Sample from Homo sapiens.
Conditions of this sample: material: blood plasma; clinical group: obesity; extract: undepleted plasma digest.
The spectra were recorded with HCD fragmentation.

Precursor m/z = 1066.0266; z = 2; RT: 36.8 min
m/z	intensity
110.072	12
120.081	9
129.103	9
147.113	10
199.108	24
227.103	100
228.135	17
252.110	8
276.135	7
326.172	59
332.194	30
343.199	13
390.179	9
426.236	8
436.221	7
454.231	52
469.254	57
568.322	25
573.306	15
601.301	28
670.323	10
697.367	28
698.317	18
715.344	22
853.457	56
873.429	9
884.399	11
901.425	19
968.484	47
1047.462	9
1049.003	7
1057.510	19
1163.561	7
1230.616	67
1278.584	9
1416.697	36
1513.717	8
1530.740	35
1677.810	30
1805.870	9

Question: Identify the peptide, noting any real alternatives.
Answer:
1. PEVKFNWYVDGVEVHNAK [probable]

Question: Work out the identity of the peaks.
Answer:
- 147.11: y1
- 332.19: y3
- 469.25: y4
- 568.32: y5
- 697.37: y6
- 853.46: y8
- 968.48: y9
- 1230.62: y11
- 1416.70: y12
- 1530.74: y13
- 1677.81: y14
- 227.10: b2
- 326.17: b3
- 129.10: y1-H2O
- 1513.72: y13-NH3
- 199.11: a2
- 252.11: internal HN
- 110.07: immonium H
- 120.08: immonium F

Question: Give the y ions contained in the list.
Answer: y1, y3, y4, y5, y6, y8, y9, y11, y12, y13 and y14.

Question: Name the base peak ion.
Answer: The annotation at m/z 227.103 is b2, which stands for the first 2 residues (PE), charge 1+.